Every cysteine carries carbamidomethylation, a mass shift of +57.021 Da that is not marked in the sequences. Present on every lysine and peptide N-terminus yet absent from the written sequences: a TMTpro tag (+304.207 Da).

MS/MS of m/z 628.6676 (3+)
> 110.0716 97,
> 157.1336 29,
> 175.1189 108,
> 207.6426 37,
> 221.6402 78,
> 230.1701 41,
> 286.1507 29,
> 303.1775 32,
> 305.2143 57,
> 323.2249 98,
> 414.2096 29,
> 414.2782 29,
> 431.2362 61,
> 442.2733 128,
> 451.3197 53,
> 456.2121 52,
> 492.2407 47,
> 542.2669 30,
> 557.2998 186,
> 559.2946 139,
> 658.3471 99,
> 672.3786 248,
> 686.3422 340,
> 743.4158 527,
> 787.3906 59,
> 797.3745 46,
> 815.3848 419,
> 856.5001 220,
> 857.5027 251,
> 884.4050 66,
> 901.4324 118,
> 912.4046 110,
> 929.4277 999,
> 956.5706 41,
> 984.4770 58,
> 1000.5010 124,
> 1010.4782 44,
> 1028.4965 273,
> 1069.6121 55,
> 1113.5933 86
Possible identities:
1. HDEENVLALQQQR (confidence 0.99)
PTMs: only the fixed ones
Chemical formula: C73[13C]7H131N23[15N]2O27
Monoisotopic mass: 1882.9822 Da
Share of listed intensity explained: 85%
Bond coverage: 12 of 12
From protein: Ribosomal protein 63, mitochondrial (MRPL57, A0A9F2QYE8)
Measured neutral mass: 1882.981 Da
Stretches of unproven order: none
Annotation:
y(1)	175.1189
y(2)	303.1775
y(3)	431.2362
y(4)	559.2946
y(5)	672.3786
y(6)	743.4158
y(7)	856.5001
y(9)	1069.6121
b(1)	442.2733
b(1)++	221.6402
b(2)	557.2998
b(3)	686.3422
b(4)	815.3848
b(5)	929.4277
b(6)	1028.4965
y(2)-NH3	286.1507
y(3)-NH3	414.2096
y(4)-NH3	542.2669
b(4)-H2O	797.3745
b(5)-NH3	912.4046
b(5)-H2O++	456.2121
b(6)-H2O	1010.4782
a(1)	414.2782
a(3)	658.3471
a(4)	787.3906
a(5)	901.4324
a(6)	1000.5010
imm. H	110.0716
cleaved tag	305.2143

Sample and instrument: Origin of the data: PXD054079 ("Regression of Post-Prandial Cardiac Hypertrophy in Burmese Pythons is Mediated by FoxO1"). Organism: Python bivittatus. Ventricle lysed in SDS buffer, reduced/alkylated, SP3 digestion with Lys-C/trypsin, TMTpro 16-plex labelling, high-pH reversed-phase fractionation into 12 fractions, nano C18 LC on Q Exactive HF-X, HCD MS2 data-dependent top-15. The sample: material: heart ventricle tissue; mixed: pooled feeding timepoints (TMT multiplex). Digestion protease: trypsin. Source instrument: Q Exactive HF-X. The peak lists were processed by MaxQuant, which moves fragments of known charge to their 1+ m/z.